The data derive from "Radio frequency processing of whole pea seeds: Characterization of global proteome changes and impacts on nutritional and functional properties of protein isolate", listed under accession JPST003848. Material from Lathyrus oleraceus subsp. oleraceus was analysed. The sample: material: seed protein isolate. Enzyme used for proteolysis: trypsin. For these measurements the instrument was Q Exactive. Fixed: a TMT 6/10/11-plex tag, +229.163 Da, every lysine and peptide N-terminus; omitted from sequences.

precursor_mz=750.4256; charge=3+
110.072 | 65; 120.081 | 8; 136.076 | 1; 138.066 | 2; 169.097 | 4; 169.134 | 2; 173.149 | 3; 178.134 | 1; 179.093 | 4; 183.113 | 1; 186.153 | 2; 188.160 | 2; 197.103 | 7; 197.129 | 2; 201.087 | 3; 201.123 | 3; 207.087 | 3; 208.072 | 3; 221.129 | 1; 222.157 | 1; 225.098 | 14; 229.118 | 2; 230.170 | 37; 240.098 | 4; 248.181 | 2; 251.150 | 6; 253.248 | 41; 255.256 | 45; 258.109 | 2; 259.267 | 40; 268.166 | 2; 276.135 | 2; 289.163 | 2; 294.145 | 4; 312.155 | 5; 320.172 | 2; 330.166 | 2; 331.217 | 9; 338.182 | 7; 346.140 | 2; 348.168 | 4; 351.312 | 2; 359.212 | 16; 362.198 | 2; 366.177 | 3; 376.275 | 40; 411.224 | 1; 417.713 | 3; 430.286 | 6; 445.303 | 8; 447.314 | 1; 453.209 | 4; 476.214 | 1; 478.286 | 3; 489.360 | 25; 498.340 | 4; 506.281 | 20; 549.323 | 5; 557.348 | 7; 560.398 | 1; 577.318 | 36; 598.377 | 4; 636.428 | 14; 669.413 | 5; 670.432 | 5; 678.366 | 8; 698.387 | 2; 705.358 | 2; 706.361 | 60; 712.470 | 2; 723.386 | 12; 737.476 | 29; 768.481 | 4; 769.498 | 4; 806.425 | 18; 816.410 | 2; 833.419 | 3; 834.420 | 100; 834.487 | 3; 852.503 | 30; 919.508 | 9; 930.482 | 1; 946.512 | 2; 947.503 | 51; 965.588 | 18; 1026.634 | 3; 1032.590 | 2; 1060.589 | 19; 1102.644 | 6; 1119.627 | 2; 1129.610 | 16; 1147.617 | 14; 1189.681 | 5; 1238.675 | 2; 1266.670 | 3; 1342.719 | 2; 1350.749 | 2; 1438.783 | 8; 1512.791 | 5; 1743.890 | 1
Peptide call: EFAEQLLSHLDTFLK
Certainty: high
Competing matches: none
Chemical formula: C99[13C]8H167N21[15N]2O29
Monoisotopic mass: 2248.2509 Da
Explained intensity: 74%
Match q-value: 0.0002
Observed mass: 2248.255 Da
Marked peaks:
110.072,imm(H)
120.081,imm(F)
183.113,internal LS-18
197.103,internal SH-28
201.087,internal AE
201.123,internal LS
207.087,internal SH-18
225.098,internal SH
229.118,internal LD
230.170,whole tag
240.098,internal EQ-18
251.150,internal HL
258.109,internal EQ
312.155,internal LDT-18
320.172,internal LSH-18
330.166,internal LDT
331.217,a1
338.182,internal LSH
359.212,b1
366.177,internal HLD
376.275,y1
453.209,internal SHLD
476.214,internal FAEQ
478.286,a2
489.360,y2
506.281,b2
549.323,a3
577.318,b3
636.428,y3
678.366,a4
706.361,b4
737.476,y4
806.425,a5
816.410,b5-18
834.420,b5
834.487,y5-18
852.503,y5
919.508,a6
930.482,b6-17
947.503,b6
965.588,y6
1032.590,a7
1060.589,b7
1102.644,y7
1119.627,a8
1129.610,b8-18
1147.617,b8
1189.681,y8
1266.670,b9-18
1512.791,b11
1743.890,b13-17